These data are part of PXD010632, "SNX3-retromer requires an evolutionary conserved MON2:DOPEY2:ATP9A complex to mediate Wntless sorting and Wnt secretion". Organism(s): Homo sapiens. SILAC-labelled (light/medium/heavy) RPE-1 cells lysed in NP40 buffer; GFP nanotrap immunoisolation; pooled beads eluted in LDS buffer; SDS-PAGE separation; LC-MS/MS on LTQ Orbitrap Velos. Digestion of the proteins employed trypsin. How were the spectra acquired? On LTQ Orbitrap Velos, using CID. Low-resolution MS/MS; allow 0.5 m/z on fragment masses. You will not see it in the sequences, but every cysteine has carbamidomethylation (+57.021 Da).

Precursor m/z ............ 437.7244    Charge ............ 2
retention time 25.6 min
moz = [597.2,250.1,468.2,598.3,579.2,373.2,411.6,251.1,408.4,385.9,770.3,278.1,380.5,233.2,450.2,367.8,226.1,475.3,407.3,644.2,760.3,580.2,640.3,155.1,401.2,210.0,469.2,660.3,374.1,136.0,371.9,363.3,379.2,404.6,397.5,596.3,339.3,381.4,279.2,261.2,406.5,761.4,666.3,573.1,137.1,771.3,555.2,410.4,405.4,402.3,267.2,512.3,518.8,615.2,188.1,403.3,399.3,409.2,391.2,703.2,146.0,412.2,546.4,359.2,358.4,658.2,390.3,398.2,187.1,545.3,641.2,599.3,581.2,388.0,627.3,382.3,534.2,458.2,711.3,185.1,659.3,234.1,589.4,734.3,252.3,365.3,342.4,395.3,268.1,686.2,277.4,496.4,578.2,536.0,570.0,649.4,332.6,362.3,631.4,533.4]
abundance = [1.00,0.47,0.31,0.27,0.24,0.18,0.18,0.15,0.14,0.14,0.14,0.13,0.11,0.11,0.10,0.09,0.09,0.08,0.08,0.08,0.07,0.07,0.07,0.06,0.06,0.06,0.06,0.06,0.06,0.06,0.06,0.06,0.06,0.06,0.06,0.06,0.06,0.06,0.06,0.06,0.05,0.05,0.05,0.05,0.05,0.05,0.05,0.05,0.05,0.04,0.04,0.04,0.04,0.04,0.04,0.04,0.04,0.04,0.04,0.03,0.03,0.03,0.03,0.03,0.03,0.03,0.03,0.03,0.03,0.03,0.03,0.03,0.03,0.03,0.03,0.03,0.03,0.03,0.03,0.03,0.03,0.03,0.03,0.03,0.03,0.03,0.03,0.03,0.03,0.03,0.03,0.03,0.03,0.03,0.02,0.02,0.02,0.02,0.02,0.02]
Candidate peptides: {"NYEEIAK[+8.0142]": 0.99}
Chemical formula: C32[13C]6H59N7[15N]2O14 | Share of listed intensity explained: 41% | Species: Homo sapiens | Order taken from the database: none
Fragment annotation:
- 155.1: y1
- 226.1: y2
- 339.3: y3
- 468.2: y4
- 597.2: y5
- 380.5: y6++
- 278.1: b2
- 536.0: b4
- 450.2: y4-H2O
- 579.2: y5-H2O
- 250.1: a2
- 136.0: imm Y
- 469.2: y4 13C
- 598.3: y5 13C